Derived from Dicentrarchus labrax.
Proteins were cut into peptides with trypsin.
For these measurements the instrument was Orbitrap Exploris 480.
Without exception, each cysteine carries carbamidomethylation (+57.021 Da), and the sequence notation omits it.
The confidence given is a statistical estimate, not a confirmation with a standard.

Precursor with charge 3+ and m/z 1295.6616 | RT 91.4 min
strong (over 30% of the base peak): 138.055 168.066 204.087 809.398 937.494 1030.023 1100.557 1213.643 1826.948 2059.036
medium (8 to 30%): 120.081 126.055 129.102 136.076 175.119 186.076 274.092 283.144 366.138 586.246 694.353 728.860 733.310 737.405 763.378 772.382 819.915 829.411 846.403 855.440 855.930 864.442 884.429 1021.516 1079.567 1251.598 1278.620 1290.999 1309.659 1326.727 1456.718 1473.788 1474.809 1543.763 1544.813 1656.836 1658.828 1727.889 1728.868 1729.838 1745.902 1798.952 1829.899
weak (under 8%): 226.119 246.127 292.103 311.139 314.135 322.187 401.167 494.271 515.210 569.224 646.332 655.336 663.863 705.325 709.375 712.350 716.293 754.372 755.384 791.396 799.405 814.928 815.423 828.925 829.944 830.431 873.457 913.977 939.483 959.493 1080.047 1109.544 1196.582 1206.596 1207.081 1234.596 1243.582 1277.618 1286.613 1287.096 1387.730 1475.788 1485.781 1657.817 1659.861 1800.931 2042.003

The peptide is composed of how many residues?
34 amino acid residues.

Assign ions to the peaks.
y1 (175.119); y4 (494.271); y6 (712.350); y7 (809.398); y8 (937.494); y9 (1100.557); y10 (1213.643); y11 (1326.727); y11²⁺ (663.863); y12 (1473.788); y12²⁺ (737.405); y13 (1544.813); y14²⁺ (829.944); y15 (1745.902); y15²⁺ (873.457); y18 (2059.036); y18²⁺ (1030.023); y19²⁺ (1079.567); b2 (311.139); b7 (884.429); b9 (1109.544); b10 (1196.582); b11 (1309.659); b11²⁺ (655.336); b12 (1456.718); b12²⁺ (728.860); b13 (1543.763); b13²⁺ (772.382); b14 (1656.836); b14²⁺ (828.925); b15 (1727.889); b15²⁺ (864.442); b16 (1826.948); b16²⁺ (913.977); b22²⁺ (1206.596); y7-H2O (791.396); y15-NH3 (1728.868); y18-NH3 (2042.003); y18-NH3²⁺ (1021.516); b11-H2O²⁺ (646.332); b13-H2O²⁺ (763.378); b14-H2O²⁺ (819.915); b15-H2O²⁺ (855.440); b15-NH3²⁺ (855.930); a2 (283.144); a16 (1798.952); int. PQ (226.119); int. PSE (314.135); int. PSES (401.167); int. PSESN (515.210); int. PSESNA (586.246); imm F (120.081); imm Y (136.076)

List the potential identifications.
FYSTQTRPQSLFSLAVPSESNAFLLYKPSMGVYR
Assignment confidence: 99%

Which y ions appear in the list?
y1, y4, y6, y7, y8, y9, y10, y11, y12, y13, y14, y15, y18 and y19.

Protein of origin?
Pentraxin family member (LOC127373085, A0A8C4HUZ1), residues 56 to 89.

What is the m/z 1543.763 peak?
m/z 1543.763 = b13; the first 13 residues (FYSTQTRPQSLFS), charge 1+.

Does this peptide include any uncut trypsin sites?
Zero.